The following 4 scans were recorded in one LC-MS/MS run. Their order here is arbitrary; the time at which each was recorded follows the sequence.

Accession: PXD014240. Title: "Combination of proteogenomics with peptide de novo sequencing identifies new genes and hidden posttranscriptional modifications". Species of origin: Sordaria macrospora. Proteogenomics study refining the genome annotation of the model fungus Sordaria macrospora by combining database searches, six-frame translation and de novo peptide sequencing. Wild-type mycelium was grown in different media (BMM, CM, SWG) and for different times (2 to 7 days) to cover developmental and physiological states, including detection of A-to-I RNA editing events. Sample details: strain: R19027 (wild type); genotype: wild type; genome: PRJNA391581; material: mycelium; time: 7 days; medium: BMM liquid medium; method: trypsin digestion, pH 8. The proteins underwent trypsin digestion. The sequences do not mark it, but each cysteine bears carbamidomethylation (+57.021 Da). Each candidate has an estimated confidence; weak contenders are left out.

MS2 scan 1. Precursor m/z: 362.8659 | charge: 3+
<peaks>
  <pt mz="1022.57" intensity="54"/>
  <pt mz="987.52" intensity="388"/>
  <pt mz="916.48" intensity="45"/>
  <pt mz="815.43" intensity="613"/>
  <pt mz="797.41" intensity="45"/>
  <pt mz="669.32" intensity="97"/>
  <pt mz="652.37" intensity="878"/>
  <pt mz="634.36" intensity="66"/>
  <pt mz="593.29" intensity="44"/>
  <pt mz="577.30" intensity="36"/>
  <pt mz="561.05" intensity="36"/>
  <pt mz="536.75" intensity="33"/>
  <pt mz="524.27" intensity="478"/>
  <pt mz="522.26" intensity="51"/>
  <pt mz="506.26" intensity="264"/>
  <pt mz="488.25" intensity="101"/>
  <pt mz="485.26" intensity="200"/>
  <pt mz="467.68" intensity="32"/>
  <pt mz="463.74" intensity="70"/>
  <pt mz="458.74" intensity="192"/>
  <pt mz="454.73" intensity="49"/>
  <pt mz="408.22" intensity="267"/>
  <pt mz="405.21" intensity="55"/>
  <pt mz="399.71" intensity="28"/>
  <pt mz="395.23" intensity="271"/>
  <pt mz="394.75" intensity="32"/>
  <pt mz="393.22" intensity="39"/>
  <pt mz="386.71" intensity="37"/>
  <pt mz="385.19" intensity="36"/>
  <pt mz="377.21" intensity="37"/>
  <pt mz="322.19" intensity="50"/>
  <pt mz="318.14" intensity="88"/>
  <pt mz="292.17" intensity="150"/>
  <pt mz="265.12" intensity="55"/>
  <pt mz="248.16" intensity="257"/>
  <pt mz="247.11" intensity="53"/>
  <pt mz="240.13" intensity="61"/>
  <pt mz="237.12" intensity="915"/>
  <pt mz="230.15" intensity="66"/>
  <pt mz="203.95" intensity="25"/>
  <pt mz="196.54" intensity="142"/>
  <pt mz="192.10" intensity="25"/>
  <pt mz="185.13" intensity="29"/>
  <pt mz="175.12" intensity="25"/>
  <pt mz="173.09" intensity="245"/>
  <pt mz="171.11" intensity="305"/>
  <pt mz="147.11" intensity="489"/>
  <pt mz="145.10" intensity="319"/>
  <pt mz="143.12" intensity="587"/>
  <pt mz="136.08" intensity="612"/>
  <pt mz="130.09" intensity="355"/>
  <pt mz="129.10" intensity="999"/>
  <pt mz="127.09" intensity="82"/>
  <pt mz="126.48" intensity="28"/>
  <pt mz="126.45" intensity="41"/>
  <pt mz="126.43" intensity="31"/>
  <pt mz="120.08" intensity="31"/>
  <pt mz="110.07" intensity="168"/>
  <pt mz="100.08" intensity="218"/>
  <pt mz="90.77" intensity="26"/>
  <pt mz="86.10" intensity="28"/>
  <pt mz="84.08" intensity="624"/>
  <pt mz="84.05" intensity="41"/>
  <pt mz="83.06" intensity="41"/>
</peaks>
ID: VATYKEFTK
ID confidence: 99%
Lower-ranked matches: -
Explained peaks: 84.05 is immonium E-H2O, 84.08 is immonium K-NH3, 120.08 is immonium F, 129.10 is y1-H2O, 130.09 is y1-NH3, 136.08 is immonium Y, 143.12 is a2, 145.10 is internal-AT-CO, 147.11 is y1, 171.11 is b2, 173.09 is internal-AT, 230.15 is y2-H2O, 237.12 is internal-TY-CO, 247.11 is internal-TY-H2O, 248.16 is y2, 265.12 is internal-TY, 292.17 is internal-YK, 377.21 is y3-H2O, 395.23 is y3, 405.21 is internal-KEF, 408.22 is y6 2+, 458.74 is y7 2+, 485.26 is y8-H2O 2+, 506.26 is y4-H2O, 522.26 is internal-TYKE, 524.27 is y4, 634.36 is y5-H2O, 652.37 is y5, 797.41 is y6-H2O, 815.43 is y6, 916.48 is y7, 987.52 is y8
Elution time: 11.8 minutes

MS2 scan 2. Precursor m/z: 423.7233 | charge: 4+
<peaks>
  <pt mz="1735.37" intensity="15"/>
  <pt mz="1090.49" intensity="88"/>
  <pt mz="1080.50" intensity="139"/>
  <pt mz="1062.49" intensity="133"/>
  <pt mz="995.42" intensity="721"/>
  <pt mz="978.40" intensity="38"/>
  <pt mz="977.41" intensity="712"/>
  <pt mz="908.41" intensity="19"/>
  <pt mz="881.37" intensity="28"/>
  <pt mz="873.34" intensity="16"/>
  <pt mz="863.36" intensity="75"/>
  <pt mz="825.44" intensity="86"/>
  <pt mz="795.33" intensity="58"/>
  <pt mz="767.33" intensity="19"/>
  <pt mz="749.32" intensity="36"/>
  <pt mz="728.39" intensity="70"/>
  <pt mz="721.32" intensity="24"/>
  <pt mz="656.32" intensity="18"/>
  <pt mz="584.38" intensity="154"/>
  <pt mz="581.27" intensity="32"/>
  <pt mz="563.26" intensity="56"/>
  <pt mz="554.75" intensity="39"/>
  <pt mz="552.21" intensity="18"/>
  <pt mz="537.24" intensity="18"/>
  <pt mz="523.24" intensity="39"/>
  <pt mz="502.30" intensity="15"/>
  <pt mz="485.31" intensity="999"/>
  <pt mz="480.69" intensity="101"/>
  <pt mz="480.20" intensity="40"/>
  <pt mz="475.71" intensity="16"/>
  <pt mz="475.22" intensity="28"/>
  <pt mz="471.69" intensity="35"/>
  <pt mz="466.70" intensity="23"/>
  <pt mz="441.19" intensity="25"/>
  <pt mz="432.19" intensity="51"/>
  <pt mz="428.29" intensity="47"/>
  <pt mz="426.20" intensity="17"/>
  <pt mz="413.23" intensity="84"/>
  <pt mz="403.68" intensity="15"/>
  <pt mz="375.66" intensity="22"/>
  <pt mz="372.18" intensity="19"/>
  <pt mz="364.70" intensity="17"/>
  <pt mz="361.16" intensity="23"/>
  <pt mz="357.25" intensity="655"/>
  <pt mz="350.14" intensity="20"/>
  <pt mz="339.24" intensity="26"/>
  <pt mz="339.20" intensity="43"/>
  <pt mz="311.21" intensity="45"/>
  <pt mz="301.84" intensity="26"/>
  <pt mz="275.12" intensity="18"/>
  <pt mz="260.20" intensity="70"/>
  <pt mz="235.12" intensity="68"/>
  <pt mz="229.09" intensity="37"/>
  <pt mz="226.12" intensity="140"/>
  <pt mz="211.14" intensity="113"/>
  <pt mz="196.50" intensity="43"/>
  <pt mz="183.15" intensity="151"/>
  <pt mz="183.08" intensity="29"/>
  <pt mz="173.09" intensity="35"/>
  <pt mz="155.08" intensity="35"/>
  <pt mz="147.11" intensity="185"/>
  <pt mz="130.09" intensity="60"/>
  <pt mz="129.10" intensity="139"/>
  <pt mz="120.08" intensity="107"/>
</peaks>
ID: EAKDHGEGGNIVGAPLK
ID confidence: 99%
Lower-ranked matches: -
Explained peaks: 129.10 is y1-H2O, 130.09 is y1-NH3, 147.11 is y1, 173.09 is a2, 183.08 is b2-H2O, 183.15 is internal-PL-CO, 211.14 is internal-PL, 226.12 is internal-GAP, 229.09 is internal-GGN, 260.20 is y2, 339.20 is internal-GAPL, 339.24 is y3-H2O, 357.25 is y3, 403.68 is b8-H2O 2+, 426.20 is b4-H2O, 428.29 is y4, 432.19 is b9-H2O 2+, 441.19 is b9 2+, 485.31 is y5, 554.75 is b11 2+, 563.26 is b5-H2O, 581.27 is b5, 584.38 is y6, 749.32 is b7-H2O, 767.33 is b7, 863.36 is b9-H2O, 881.37 is b9, 995.42 is b10, 1090.49 is b11-H2O
Likely interfering peptide: FPHHPDHPPEEVVR, 4+, precursor 423.96. Ions: 502.30 is y4, 728.39 is y6, 825.44 is y7, 1062.49 is b9
Elution time: 17.8 minutes

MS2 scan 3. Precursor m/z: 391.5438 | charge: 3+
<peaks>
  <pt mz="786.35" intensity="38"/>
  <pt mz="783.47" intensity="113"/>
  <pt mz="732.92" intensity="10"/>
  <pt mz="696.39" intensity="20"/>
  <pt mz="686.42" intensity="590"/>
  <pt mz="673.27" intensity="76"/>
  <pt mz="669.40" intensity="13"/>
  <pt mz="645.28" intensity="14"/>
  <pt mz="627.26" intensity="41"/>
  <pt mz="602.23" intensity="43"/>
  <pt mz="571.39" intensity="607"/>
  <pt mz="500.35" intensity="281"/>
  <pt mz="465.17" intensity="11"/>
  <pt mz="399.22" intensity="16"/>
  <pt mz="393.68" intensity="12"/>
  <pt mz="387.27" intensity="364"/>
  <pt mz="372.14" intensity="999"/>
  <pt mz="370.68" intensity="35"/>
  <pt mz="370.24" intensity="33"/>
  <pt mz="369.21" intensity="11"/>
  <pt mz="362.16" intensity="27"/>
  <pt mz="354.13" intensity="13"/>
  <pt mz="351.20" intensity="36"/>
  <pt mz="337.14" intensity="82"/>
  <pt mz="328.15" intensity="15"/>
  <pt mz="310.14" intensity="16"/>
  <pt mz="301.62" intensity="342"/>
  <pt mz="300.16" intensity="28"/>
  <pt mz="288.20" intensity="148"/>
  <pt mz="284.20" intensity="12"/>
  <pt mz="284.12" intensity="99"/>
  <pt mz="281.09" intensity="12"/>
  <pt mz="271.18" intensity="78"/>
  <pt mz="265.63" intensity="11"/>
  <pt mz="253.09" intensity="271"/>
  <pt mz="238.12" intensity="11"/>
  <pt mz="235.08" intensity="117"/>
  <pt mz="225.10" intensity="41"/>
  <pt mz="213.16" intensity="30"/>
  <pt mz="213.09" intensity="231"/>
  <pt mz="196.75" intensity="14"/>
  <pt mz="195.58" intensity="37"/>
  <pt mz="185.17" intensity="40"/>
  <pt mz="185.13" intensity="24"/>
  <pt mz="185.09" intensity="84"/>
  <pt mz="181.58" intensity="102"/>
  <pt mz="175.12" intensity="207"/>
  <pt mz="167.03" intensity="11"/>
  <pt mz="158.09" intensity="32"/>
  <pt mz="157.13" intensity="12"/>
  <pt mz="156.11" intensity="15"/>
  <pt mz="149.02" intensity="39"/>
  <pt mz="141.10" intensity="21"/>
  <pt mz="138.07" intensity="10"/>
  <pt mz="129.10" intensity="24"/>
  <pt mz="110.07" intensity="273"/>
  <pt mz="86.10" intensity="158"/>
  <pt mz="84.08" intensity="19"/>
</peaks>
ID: HDHPDALVLR
ID confidence: 99%
Lower-ranked matches: -
Explained peaks: 86.10 is immonium L/I, 110.07 is immonium H, 157.13 is internal-AL-CO, 158.09 is y1-NH3, 175.12 is y1, 185.09 is internal-PD-CO, 185.13 is internal-AL, 185.17 is internal-LV-CO, 195.58 is b3 2+, 213.09 is internal-PD, 213.16 is internal-LV, 225.10 is a2, 235.08 is b2-H2O, 253.09 is b2, 271.18 is y2-NH3, 284.12 is internal-PDA, 284.20 is internal-ALV, 288.20 is y2, 300.16 is internal-DAL, 301.62 is b5 2+, 337.14 is b6 2+, 362.16 is a3, 370.24 is y3-NH3, 372.14 is b3-H2O, 387.27 is y3, 393.68 is b7 2+, 399.22 is internal-DALV, 465.17 is internal-DHPD, 500.35 is y4, 571.39 is y5, 602.23 is b5, 645.28 is a6, 673.27 is b6, 686.42 is y6, 783.47 is y7, 786.35 is b7
Elution time: 17.7 minutes

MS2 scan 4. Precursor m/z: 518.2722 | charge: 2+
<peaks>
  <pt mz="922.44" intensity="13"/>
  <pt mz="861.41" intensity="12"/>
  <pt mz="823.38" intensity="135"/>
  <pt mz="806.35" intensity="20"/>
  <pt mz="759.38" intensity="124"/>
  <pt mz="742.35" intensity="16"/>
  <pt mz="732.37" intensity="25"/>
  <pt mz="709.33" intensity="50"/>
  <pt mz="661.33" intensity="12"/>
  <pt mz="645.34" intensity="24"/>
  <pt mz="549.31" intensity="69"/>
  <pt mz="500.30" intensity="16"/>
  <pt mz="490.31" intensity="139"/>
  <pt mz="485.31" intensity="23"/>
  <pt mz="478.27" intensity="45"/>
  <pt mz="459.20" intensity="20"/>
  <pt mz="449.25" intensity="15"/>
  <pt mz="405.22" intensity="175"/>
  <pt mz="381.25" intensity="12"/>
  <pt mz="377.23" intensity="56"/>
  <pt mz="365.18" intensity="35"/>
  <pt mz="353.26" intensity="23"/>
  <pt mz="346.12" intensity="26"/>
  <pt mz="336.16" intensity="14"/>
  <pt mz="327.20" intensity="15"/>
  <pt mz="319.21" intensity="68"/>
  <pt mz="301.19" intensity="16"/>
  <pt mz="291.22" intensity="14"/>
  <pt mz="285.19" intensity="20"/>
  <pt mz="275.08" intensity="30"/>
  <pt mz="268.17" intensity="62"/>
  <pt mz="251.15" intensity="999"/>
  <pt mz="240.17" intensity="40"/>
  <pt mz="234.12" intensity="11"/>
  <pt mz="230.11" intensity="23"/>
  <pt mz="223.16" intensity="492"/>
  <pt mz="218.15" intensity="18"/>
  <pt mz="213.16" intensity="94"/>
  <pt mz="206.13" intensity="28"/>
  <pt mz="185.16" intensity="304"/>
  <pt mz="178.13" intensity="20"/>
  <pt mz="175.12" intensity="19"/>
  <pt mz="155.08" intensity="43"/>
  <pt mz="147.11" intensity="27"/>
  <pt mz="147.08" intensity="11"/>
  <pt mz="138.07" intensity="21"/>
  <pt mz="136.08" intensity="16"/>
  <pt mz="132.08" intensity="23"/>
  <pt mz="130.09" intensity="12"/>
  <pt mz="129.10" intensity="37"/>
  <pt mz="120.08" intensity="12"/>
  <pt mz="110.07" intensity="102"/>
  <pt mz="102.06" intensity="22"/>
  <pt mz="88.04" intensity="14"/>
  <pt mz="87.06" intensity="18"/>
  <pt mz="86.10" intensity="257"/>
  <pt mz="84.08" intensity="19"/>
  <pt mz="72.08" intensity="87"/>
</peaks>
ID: LVNCALM[+15.9949]AK
ID confidence: 99%
Lower-ranked matches: -
Explained peaks: 72.08 is immonium V, 84.08 is immonium K-NH3, 86.10 is immonium L/I, 87.06 is immonium N, 129.10 is y1-H2O, 130.09 is y1-NH3, 147.11 is y1, 185.16 is a2, 213.16 is b2, 218.15 is y2, 301.19 is y3-CH4SO, 327.20 is b3, 346.12 is internal-NCA, 365.18 is y3, 459.20 is internal-NCAL, 478.27 is y4, 485.31 is y5-CH4SO, 549.31 is y5, 645.34 is y6-CH4SO, 709.33 is y6, 759.38 is y7-CH4SO, 806.35 is y7-NH3, 823.38 is y7, 922.44 is y8
Elution time: 22.5 minutes